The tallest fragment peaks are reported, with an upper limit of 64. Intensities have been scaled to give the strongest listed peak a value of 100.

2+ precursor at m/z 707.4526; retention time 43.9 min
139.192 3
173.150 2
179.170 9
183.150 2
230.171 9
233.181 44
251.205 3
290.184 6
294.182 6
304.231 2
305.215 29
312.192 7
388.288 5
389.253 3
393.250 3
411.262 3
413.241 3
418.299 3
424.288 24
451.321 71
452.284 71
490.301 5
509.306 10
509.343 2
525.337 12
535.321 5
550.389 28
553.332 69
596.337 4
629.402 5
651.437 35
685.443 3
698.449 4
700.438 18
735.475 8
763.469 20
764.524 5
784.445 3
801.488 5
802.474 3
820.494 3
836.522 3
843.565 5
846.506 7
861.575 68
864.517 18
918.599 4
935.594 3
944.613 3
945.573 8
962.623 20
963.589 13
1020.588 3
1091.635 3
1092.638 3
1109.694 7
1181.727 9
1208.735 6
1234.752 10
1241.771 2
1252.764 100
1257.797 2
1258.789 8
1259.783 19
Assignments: y1 +K[TMTpro] = 451.321, y2 +V = 550.389, y3 +T = 651.437, y4 +L = 764.524, y5 +P = 861.575, y6 +T = 962.623, b1 +[TMTpro]-F = 452.284, b2 +T = 553.332, b4 +PL = 763.469, b5 +T = 864.517, b6 +V = 963.589, y5-H2O = 843.565, y6-H2O = 944.613, b2-H2O = 535.321, b5-H2O = 846.506, b6-H2O = 945.573, a1 = 424.288, a2 = 525.337, a4 = 735.475, a5 = 836.522, a6 = 935.594, parent-H2O^2 = 698.449, internal TPL-H2O = 294.182, internal TPL = 312.192, internal PLTV = 411.262, internal TPLT = 413.241, whole tag = 305.215
Peptide call: [TMTpro]-FTPLTVK[TMTpro] (very high)
Modifications: a TMTpro tag on the N-terminus and a TMTpro tag on K7 | Precursor mass error: +1.3 ppm | Bonds covered: 6 of 6 | Organism: Homo sapiens | Neutral mass: 1412.891 Da | Specificity: one end was not made by the enzyme

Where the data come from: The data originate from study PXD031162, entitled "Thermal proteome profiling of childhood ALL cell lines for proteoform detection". The sample was prepared from Homo sapiens. The sample: material: cells; health: childhood B cell precursor acute lymphoblastic leukemia; extract: soluble protein after heat treatment; fraction: 56. The enzyme used for digestion was trypsin. Fragment spectra were generated by HCD and measured on Q Exactive HF.